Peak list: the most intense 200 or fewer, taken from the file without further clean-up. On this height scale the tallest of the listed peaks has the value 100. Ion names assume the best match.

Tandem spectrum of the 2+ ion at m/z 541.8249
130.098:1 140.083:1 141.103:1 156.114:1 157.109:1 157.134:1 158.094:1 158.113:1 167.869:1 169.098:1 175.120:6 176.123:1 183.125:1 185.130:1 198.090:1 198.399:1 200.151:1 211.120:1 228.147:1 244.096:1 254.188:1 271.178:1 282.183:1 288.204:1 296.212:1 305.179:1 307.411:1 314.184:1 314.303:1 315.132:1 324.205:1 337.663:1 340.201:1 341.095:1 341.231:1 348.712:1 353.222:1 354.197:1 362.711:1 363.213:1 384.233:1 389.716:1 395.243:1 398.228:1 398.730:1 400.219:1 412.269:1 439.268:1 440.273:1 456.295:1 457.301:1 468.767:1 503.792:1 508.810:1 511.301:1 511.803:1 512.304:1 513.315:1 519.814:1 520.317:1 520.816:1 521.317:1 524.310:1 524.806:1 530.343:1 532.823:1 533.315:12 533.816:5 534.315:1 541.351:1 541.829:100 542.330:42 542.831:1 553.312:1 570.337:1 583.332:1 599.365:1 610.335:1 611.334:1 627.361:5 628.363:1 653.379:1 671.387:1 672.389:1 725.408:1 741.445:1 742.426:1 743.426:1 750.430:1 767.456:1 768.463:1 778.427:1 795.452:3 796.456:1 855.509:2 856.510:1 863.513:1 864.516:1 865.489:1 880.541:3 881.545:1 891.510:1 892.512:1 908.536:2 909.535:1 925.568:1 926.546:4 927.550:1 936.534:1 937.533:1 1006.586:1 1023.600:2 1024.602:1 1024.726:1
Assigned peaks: 175.120 -> y1 +R, 288.204 -> y2 +L, 456.295 -> y4 +PA, 570.337 -> y5 +N, 671.387 -> y6 +T, 742.426 -> y7 +A, 855.509 -> y8 +L, 926.546 -> y9 +A, 228.147 -> b2 +RA, 341.231 -> b3 +L, 412.269 -> b4 +A, 513.315 -> b5 +T, 627.361 -> b6 +N, 314.184 -> b6^2, 362.711 -> b7^2 +P, 795.452 -> b8 +A, 398.228 -> b8^2, 908.536 -> b9 +L, 157.109 -> y1-H2O, 158.094 -> y1-NH3, 271.178 -> y2-NH3, 439.268 -> y4-NH3, 553.312 -> y5-NH3, 653.379 -> y6-H2O, 211.120 -> b2-NH3, 324.205 -> b3-NH3, 395.243 -> b4-NH3, 610.335 -> b6-NH3, 305.179 -> b6-H2O^2, 354.197 -> b7-NH3^2, 778.427 -> b8-NH3, 389.716 -> b8-NH3^2, 891.510 -> b9-NH3, 200.151 -> a2, 599.365 -> a6, 767.456 -> a8, 880.541 -> a9, 532.823 -> parent-H2O^2, 533.315 -> parent-NH3^2, 541.829 -> parent^2, 141.103 -> internal PA-CO, 157.134 -> internal AL-CO, 169.098 -> internal PA, 185.130 -> internal AL, 282.183 -> internal PAL, 400.219 -> internal LATN, 158.113 -> y1-H2O isotope, 176.123 -> y1 isotope, 363.213 -> b7^2 isotope, 398.730 -> b8^2 isotope, 440.273 -> y4-NH3 isotope, 457.301 -> y4 isotope, 533.816 -> parent-NH3^2 isotope, 534.315 -> parent-NH3^2 2nd isotope, 542.330 -> parent^2 isotope, 542.831 -> parent^2 2nd isotope, 611.334 -> b6-NH3 isotope, 628.363 -> b6 isotope, 672.389 -> y6 isotope, 743.426 -> y7 isotope, 768.463 -> a8 isotope, 796.456 -> b8 isotope, 856.510 -> y8 isotope, 881.545 -> a9 isotope, 892.512 -> b9-NH3 isotope, 909.535 -> b9 isotope, 927.550 -> y9 isotope
First choice: RALATNPALR (0.99)
Modifications: none
Chemical formula: C46H83N17O13
Calculated mass: 1081.6356 Da
Error: -0.3 ppm
Precursor neutral mass: 1081.635 Da
Peptide ends: one end was not made by the enzyme
Order taken from the database: none

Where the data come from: Peptides were produced with trypsin as the protease. The measurements used Orbitrap Exploris 480 as the mass spectrometer and HCD for fragmentation.